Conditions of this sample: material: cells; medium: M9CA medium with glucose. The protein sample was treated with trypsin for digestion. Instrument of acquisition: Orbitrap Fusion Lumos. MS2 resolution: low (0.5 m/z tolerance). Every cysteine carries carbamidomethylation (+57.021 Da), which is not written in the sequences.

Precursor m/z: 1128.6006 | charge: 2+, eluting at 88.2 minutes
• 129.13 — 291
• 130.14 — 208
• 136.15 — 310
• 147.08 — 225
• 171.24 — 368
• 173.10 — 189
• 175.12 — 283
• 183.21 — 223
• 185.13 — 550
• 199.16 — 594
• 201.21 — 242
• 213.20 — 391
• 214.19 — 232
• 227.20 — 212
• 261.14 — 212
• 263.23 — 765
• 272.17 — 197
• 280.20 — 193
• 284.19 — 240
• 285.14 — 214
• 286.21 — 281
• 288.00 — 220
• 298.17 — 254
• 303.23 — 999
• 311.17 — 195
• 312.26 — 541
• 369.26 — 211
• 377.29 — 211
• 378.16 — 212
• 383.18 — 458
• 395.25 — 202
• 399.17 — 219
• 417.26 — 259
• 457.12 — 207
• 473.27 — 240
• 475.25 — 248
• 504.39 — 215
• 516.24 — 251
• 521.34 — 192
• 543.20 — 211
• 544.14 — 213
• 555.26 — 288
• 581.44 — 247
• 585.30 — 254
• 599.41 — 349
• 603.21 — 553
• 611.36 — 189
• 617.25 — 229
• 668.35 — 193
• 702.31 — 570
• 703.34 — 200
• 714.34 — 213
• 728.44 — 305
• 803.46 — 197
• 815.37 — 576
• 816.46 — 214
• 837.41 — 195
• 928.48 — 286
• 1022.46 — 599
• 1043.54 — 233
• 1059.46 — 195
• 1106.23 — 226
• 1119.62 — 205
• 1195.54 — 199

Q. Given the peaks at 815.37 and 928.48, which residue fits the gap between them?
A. The residue matching the gap of 113.11 is leucine or isoleucine (L/I), residue mass 113.08.

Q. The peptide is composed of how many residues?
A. Number of residues: 21.

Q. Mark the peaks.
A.
175.12 → y1
303.23 → y2
475.25 → y4
603.21 → y5
702.31 → y6
815.37 → y7
928.48 → y8
199.16 → b2
312.26 → b3
383.18 → b4
599.41 → b6
728.44 → b7
286.21 → y2-NH3
585.30 → y5-H2O
581.44 → b6-H2O
171.24 → a2
284.19 → a3
1119.62 → p-H2O(2+)
703.34 → y6 13C
816.46 → y7 13C

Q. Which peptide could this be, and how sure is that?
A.
1. VVIATDEPTAAM[Oxidation]LLLVQGDQR (high, 99%)

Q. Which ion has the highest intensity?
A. The annotation at m/z 303.23 is y2, which stands for the last 2 residues (QR), charge 1+.

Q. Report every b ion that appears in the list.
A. b2, b3, b4, b6 and b7.

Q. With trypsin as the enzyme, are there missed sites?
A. Zero.

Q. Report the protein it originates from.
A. Putative major capsid protein (SPN3US_0075, G5DEG8), residues 601 to 621.